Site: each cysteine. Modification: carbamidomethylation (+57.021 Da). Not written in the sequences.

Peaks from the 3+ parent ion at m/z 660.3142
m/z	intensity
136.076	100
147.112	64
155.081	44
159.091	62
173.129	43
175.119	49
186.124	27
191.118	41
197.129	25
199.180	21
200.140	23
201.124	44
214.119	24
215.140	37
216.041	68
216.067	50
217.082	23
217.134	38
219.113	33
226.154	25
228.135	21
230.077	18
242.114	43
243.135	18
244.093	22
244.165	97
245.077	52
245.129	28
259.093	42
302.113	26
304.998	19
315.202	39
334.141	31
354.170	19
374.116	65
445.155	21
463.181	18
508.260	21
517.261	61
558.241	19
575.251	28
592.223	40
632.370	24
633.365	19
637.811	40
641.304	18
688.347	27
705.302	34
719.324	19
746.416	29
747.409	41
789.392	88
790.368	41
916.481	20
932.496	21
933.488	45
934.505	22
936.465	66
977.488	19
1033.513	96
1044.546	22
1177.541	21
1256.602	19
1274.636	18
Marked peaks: 147.11 = y(1)+ +K, 244.17 = y(2)+ +P, 315.20 = y(3)+ +A, 688.35 = y(6)+ +CNV, 789.39 = y(7)+ +T, 936.47 = y(8)+ +F, 1033.51 = y(9)+ +P, 517.26 = y(9)++, 1274.64 = y(12)+ +PGS, 637.81 = y(12)++, 219.11 = b(2)+ +FA, 334.14 = b(3)+ +D, 463.18 = b(4)+ +E, 592.22 = b(5)+ +E, 705.30 = b(6)+ +I, 226.15 = y(2)-H2O+, 508.26 = y(9)-H2O++, 1256.60 = y(12)-H2O+, 191.12 = a(2)+, 242.11 = int PGS, 374.12 = int DEE, 445.16 = int ADEE
Leading candidate: FADEEIPGSPFTCNVAPK
Match confidence: very high, 99%
Could also be: none
Chemical formula: C88H131N21O29S
Share of listed intensity explained: 42%
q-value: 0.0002
Neutral mass: 1977.921 Da
Stretches of unproven order: F1-A2, P7-S9, C13-V15

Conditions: Protein digestion was performed with trypsin. Data were collected with HCD fragmentation on Q Exactive HF-X.